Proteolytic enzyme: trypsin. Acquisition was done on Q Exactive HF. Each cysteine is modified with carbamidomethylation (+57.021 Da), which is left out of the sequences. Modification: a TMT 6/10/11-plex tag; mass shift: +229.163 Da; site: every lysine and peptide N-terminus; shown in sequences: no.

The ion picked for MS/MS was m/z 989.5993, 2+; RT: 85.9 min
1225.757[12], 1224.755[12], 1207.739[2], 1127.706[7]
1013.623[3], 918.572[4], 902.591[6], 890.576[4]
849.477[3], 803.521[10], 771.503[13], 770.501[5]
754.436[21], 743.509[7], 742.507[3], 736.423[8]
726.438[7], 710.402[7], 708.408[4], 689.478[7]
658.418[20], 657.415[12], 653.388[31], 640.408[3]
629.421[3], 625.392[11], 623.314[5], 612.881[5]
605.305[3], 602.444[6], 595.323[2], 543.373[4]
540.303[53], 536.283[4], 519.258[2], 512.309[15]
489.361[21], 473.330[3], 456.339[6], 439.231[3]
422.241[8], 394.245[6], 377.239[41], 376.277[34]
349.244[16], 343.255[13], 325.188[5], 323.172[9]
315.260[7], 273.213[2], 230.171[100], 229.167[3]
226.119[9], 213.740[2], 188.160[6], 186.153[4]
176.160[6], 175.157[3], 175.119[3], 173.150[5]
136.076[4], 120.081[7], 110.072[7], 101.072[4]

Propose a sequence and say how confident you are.
FYLTPPQVNSILK
Conf.: 99%

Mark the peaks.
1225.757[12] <y9 M+1>, 1224.755[12] <y9>, 1207.739[2] <none>, 1127.706[7] <y8>
1013.623[3] <y7-NH3>, 918.572[4] <none>, 902.591[6] <y6>, 890.576[4] <none>
849.477[3] <none>, 803.521[10] <y5>, 771.503[13] <none>, 770.501[5] <none>
754.436[21] <b4>, 743.509[7] <none>, 742.507[3] <none>, 736.423[8] <b4-H2O>
726.438[7] <a4>, 710.402[7] <none>, 708.408[4] <none>, 689.478[7] <y4>
658.418[20] <none>, 657.415[12] <none>, 653.388[31] <b3>, 640.408[3] <none>
629.421[3] <none>, 625.392[11] <a3>, 623.314[5] <PPQVNS internal>, 612.881[5] <y9^2>
605.305[3] <none>, 602.444[6] <y3>, 595.323[2] <none>, 543.373[4] <none>
540.303[53] <b2>, 536.283[4] <PPQVN internal>, 519.258[2] <none>, 512.309[15] <a2>
489.361[21] <y2>, 473.330[3] <none>, 456.339[6] <none>, 439.231[3] <PQVN internal>
422.241[8] <PPQV internal>, 394.245[6] <none>, 377.239[41] <b1>, 376.277[34] <y1>
349.244[16] <a1>, 343.255[13] <none>, 325.188[5] <PQV internal>, 323.172[9] <PPQ internal>
315.260[7] <none>, 273.213[2] <none>, 230.171[100] <tag ion>, 229.167[3] <none>
226.119[9] <PQ internal>, 213.740[2] <none>, 188.160[6] <none>, 186.153[4] <none>
176.160[6] <none>, 175.157[3] <none>, 175.119[3] <none>, 173.150[5] <none>
136.076[4] <immonium Y>, 120.081[7] <immonium F>, 110.072[7] <none>, 101.072[4] <immonium Q>

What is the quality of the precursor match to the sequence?
Against the calculated m/z of 989.5925, the error is +6.9 ppm.

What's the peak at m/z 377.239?
The peak at m/z 377.239 is assigned to b1, which represents the first residue (F), charge 1+.

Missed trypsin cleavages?
No, none.

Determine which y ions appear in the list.
y1, y2, y3, y4, y5, y6, y8 and y9.